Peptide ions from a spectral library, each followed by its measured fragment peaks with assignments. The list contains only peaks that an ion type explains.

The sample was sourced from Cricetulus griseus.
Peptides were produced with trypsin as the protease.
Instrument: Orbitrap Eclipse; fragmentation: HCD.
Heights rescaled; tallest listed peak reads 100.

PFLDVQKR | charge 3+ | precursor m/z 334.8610
{758.451, 13} "y_6";{645.366, 66} "y_5";{628.344, 12} "y_5-NH3";{530.340, 25} "y_4"
{473.238, 32} "b_4";{453.261, 36} "y_7++";{431.272, 26} "y_3";{414.245, 12} "y_3-NH3"
{379.727, 29} "y_6++";{376.188, 9} "int FLD";{371.217, 7} "y_6-NH3++";{358.215, 8} "b_3"
{340.199, 5} "b_3-H2O";{323.190, 14} "y_5++";{303.214, 20} "y_2";{265.674, 29} "y_4++"
{261.160, 14} "int FL";{245.128, 14} "b_2";{233.165, 49} "int FL-CO";{217.133, 33} "a_2"
{175.118, 49} "y_1";{158.093, 4} "y_1-NH3";{120.080, 100} "imm F"
Reliability: 99%

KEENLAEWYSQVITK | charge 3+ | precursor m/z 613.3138
{1024.545, 24} "y_8";{1000.475, 23} "b_8";{838.470, 53} "y_7";{814.392, 56} "b_7"
{797.375, 8} "b_7-NH3";{685.352, 25} "b_6";{675.403, 78} "y_6";{657.397, 8} "y_6-H2O"
{504.267, 9} "y_8-NH3++";{501.231, 16} "b_4";{484.198, 6} "b_4-NH3";{460.311, 13} "y_4"
{361.246, 16} "y_3";{315.165, 11} "int SQV";{248.161, 20} "y_2";{216.098, 15} "int SQ"
{159.091, 100} "imm W"
Reliability: 99%

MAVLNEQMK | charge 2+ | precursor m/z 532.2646
{932.488, 31} "y_8";{861.446, 53} "y_7";{762.378, 61} "y_6";{649.296, 39} "y_5"
{535.255, 10} "y_4";{406.214, 9} "y_3";{302.153, 20} "b_3";{228.133, 6} "int LN"
{213.159, 30} "int VL";{203.084, 71} "b_2";{185.164, 100} "int VL-CO";{175.089, 49} "a_2"
{147.113, 6} "y_1";{129.102, 20} "y_1-H2O"
Reliability: 99%